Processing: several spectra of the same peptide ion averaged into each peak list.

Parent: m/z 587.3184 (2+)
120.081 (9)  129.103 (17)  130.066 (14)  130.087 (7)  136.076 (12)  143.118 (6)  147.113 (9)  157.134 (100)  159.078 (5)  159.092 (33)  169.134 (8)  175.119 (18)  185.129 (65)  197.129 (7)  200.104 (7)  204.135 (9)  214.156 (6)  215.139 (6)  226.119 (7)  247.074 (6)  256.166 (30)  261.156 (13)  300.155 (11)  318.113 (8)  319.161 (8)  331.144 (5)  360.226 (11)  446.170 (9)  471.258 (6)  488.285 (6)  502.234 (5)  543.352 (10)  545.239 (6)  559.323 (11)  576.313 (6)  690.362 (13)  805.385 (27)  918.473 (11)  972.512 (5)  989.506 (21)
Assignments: 147.113 is y_1+ +K; 261.156 is y_2+ +N; 360.226 is y_3+ +V; 488.285 is y_4+ +Q; 559.323 is y_5+ +A; 690.362 is y_6+ +M; 805.385 is y_7+ +D; 918.473 is y_8+ +I; 989.506 is y_9+ +A; 185.129 is b_2+ +AI; 256.166 is b_3+ +A; 129.103 is y_1-H2O+; 130.087 is y_1-NH3+; 471.258 is y_4-NH3+; 157.134 is a_2+; 200.104 is int(AQ); 247.074 is int(DM); 300.155 is int(AID); 318.113 is int(DMA); 331.144 is int(MAQ); 446.170 is int(DMAQ)
ID: AIAIDMAQVNK (confidence 0.99)
Elemental formula: C50H88N14O16S; Theoretical neutral mass: 1172.6223 Da; Bonds covered: 9 of 10; From protein: Lipid kinase YegS (yegS, P76407); Position in protein: 121-131; Residues the ladder does not order: A1-I2

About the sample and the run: Sample species: Escherichia coli. Fragmentation was done with HCD.